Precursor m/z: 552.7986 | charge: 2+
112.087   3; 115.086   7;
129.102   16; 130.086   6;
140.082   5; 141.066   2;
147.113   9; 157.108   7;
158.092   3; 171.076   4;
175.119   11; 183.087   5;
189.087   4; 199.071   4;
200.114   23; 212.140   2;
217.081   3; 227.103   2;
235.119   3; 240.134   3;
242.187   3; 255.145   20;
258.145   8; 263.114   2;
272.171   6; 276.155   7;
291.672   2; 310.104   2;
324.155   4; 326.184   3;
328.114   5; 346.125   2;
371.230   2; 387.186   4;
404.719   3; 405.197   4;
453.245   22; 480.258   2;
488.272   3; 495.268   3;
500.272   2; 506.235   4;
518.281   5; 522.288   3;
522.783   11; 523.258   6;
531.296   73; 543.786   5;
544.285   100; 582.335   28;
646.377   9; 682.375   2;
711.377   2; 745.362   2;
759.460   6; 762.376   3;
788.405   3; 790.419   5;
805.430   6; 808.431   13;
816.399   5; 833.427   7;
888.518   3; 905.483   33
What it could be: {"[Carbamyl]-RPPEPAAAPR": 0.99}
Chemical formula: C47H77N17O14 | Theoretical neutral mass: 1103.5836 Da | Precursor mass error: -0.9 ppm | Share of listed intensity explained: 58% | Bonds covered: 6 of 9 | From protein: Fibulin-2 (FBLN2, P98095) | Species: Homo sapiens
Marked peaks:
  112.09 imm. R-NH3
  157.11 y1-H2O
  158.09 y1-NH3
  175.12 y1
  200.11 b1
  227.10 int(PE)
  240.13 int(PAA)
  255.15 y2-NH3
  272.17 y2
  291.67 y6^2
  324.16 int(PPE)
  326.18 y3-NH3
  404.72 y8^2
  453.25 y9^2
  495.27 a4
  506.24 b4-NH3
  523.26 b4
  544.29 precursor-NH3^2
  582.34 y6
  711.38 y7
  745.36 b7-NH3
  790.42 y8-H2O
  805.43 a8
  808.43 y8
  816.40 b8-NH3
  833.43 b8
  905.48 y9

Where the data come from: The sample was prepared from Homo sapiens. Proteins were cut into peptides with trypsin. Fragment ions were generated by HCD.